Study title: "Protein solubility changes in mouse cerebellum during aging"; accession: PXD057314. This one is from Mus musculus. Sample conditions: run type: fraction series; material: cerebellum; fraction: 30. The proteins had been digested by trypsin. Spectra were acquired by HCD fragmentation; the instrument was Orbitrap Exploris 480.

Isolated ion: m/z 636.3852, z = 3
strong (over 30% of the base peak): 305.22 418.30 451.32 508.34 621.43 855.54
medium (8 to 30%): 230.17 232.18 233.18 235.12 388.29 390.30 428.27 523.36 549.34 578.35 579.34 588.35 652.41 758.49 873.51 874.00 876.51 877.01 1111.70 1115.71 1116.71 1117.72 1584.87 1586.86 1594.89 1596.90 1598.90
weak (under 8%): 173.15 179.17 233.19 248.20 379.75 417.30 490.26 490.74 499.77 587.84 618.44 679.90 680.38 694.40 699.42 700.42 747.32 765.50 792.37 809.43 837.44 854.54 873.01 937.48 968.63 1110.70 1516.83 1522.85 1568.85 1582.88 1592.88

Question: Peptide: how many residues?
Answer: Residues: 8.

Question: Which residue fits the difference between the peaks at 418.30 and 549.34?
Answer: Observed difference: 131.04. Matching residue: methionine (M). Residue mass: 131.04.

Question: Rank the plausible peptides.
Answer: [+304.2071]-LMMEQSK[+304.2071]K[+304.2071]
Estimated probability: 99%

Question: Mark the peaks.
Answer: 451.32 is y(1) | 679.90 is y(6)²⁺ | 418.30 is b(1) | 549.34 is b(2) | 680.38 is b(3) | 809.43 is b(4) | 937.48 is b(5) | 390.30 is a(1) | 305.22 is intact tag

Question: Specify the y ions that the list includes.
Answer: y1 and y6.

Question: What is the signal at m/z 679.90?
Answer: At m/z 679.90 the ion is y(6)²⁺, which denotes the last 6 residues (MEQSKK), charge 2+.

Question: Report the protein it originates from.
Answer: A-kinase anchor protein 8-like (Akap8l, Q9R0L7), residues 514 to 521.